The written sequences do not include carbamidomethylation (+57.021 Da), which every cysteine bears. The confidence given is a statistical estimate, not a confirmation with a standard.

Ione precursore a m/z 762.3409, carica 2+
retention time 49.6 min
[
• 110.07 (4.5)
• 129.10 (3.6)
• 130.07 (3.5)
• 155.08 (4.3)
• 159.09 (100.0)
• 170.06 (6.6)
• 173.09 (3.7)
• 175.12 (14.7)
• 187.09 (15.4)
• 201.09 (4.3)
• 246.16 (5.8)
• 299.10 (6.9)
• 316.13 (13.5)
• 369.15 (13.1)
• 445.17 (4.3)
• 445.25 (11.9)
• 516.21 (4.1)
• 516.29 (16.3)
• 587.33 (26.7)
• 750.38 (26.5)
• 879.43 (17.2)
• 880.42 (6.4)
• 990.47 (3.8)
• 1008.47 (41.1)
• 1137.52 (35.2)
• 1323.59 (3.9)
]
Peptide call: EAWEQ[+0.9840]EYAAAQAR (0.99)
Calculated monoisotopic mass: 1522.6688 Da; Precursor error: -1.0 ppm; Matched intensity: 87%; Bond coverage: 10 of 12; Precursor neutral mass: 1522.667 Da; Order not fixed by the main ion series: E1-A2, A10-Q11
Ions assigned: 159.09 [imm. W], 1008.47 [y_9], 1137.52 [y_10], 587.33 [y_6], 750.38 [y_7], 879.43 [y_8], 516.29 [y_5], 175.12 [y_1], 316.13 [int. WE], 369.15 [b_3-H2O], 445.25 [y_4], 246.16 [y_2], 201.09 [b_2], 445.17 [int. WEQ[+0.9840]], 516.21 [b_4], 1323.59 [y_11], 990.47 [y_9-H2O], 173.09 [a_2]

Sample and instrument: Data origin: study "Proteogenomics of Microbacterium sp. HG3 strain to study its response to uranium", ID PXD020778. In terms of species, the sample is from Microbacterium sp. Experimental condition: strain: HG3. Protease for the digest: trypsin. Mass spectrometer: Q Exactive HF.